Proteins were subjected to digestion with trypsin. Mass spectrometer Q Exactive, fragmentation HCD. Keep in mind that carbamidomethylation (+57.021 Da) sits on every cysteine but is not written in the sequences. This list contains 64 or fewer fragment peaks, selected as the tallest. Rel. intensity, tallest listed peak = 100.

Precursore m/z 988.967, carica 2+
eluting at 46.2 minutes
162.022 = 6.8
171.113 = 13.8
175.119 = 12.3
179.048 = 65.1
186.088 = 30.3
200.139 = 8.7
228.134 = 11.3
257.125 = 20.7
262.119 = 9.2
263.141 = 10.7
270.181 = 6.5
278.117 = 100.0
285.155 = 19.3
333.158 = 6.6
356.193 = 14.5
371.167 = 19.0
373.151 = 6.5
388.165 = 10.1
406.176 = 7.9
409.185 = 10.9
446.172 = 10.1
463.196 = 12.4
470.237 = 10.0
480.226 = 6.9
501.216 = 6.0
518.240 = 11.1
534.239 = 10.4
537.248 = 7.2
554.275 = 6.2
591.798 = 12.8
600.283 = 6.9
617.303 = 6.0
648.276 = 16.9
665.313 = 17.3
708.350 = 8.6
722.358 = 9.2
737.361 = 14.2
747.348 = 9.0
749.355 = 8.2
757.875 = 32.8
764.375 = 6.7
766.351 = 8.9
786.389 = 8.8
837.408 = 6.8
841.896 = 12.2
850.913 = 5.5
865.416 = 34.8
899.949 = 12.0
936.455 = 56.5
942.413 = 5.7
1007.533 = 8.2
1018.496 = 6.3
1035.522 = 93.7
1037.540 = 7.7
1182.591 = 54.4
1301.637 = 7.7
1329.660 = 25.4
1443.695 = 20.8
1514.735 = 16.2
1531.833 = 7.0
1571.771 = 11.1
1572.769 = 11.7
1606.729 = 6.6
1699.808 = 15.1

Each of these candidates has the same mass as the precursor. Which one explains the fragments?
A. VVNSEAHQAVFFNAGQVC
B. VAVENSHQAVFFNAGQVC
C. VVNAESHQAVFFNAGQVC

Choice B (VAVENSHQAVFFNAGQVC).

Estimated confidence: 99%
Fragment annotation:
- y2, 278.12
- b10, 1035.52
- y1, 179.05
- b9, 936.46
- b11, 1182.59
- b8, 865.42
- b14^2, 757.88
- internal-NA, 186.09
- b12, 1329.66
- b13, 1443.70
- internal-AGQ, 257.13
- internal-GQV, 285.16
- internal-NAGQ, 371.17
- y6, 648.28
- b14, 1514.74
- b16, 1699.81
- internal-AGQV, 356.19
- b7, 737.36
- b2, 171.11
- b11^2, 591.80
- y4, 463.20
- b16-NH3^2, 841.90
- b17^2, 899.95
- b15 iso1, 1572.77
- internal-QV, 228.13
- b15, 1571.77
- internal-FFN, 409.19
- y5, 534.24
- y3-H2O, 388.17
- y4-NH3, 446.17
- internal-FN, 262.12
- b13^2, 722.36
- b15^2, 786.39
- internal-QV-CO, 200.14
- b14-NH3^2, 749.36
- a10, 1007.53
- y3, 406.18
- internal-FFNA, 480.23
- internal-FNA, 333.16
- b3, 270.18
- b10-NH3, 1018.50
- y8, 942.41